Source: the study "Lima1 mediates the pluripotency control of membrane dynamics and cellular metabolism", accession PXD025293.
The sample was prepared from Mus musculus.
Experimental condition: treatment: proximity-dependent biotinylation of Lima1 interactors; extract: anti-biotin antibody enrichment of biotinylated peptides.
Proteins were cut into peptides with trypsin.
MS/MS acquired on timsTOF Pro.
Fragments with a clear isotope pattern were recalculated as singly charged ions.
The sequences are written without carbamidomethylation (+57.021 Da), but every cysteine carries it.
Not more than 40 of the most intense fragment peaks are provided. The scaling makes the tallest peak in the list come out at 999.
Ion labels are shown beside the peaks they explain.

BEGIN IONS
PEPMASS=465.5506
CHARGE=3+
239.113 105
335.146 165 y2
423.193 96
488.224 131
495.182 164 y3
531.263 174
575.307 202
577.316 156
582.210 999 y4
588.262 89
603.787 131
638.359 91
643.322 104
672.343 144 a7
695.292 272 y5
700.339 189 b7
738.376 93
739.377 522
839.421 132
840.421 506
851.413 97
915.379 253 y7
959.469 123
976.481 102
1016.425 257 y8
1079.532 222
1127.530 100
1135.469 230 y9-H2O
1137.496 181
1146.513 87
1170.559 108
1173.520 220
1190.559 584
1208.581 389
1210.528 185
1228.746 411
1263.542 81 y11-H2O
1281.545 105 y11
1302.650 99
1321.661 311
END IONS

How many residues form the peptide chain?
Peptide length = 12 residues.

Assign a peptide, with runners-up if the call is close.
LAGHTGYLSCCR
Estimated probability: 0.99
Runners-up: none